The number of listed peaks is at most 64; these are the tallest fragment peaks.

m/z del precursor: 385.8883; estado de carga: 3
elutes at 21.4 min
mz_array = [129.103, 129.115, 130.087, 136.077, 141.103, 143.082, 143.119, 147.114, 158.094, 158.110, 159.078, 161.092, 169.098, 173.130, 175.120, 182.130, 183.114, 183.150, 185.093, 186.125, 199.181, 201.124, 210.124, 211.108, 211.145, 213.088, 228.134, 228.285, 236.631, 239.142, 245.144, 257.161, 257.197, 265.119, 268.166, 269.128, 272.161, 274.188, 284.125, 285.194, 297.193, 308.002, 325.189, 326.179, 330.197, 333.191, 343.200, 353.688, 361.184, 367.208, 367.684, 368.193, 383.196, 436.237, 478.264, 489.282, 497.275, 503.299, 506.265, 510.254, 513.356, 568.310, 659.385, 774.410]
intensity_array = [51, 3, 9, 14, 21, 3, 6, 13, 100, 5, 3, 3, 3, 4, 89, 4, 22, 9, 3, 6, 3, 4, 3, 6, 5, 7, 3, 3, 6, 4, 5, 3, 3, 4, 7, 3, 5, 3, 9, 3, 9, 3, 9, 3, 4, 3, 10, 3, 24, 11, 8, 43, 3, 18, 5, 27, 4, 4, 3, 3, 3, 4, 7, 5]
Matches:
  K[Carbamidomethyl]VPDAVKGER 85%
Calculated monoisotopic mass: 1154.6408 Da | Error: +2.0 ppm | Precursor neutral mass: 1154.643 Da | Order taken from the database: K1-V2, G8-E9
Peak assignments: 175.120 (y1), 361.184 (y3), 489.282 (y4), 245.144 (y4 2+), 659.385 (y6), 330.197 (y6 2+), 774.410 (y7), 436.237 (y8 2+), 285.194 (b2), 497.275 (b4), 568.310 (b5), 158.094 (y1-NH3), 236.631 (y4-NH3 2+), 268.166 (b2-NH3), 183.114 (b3-NH3 2+), 325.189 (b6-H2O 2+), 257.197 (a2), 185.093 (int. PD-CO), 186.125 (int. KG), 213.088 (int. PD), 284.125 (int. PDA), 383.196 (int. VPDA), 129.115 (imm. R)

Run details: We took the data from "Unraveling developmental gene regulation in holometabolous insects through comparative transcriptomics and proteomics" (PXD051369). The analysed material came from Bombyx mori. Sample details: material: whole animal; time: egg, freshly laid (white); stage: egg. The proteins underwent trypsin digestion. How were the spectra acquired? On Orbitrap Exploris 480, using HCD.